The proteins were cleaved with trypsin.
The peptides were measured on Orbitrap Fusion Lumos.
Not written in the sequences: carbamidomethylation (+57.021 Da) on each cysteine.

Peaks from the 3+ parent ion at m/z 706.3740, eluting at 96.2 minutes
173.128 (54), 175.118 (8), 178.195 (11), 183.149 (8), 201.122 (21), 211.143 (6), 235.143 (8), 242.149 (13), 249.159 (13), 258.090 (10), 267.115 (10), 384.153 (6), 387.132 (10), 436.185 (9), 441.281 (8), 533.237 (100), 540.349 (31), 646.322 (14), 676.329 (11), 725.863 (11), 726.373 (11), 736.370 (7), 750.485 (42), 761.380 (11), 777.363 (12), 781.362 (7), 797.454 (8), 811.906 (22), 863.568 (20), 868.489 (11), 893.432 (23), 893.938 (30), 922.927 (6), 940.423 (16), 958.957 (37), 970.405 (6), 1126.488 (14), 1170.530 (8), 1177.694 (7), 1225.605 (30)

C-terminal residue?
K, that is, lysine.

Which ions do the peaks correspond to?
183.15 PL-CO internal; 211.14 PL internal; 242.15 IQ internal; 258.09 PC internal; 387.13 PCE internal; 436.19 y3; 441.28 b5; 533.24 y4; 540.35 b6; 646.32 y5; 750.49 b8; 777.36 y6; 863.57 b9; 893.94 y16-H2O++; 940.42 y7; 1126.49 y9; 1177.69 b12

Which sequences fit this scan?
- KAIGAVPLIQGEYMIPCEK (0.99)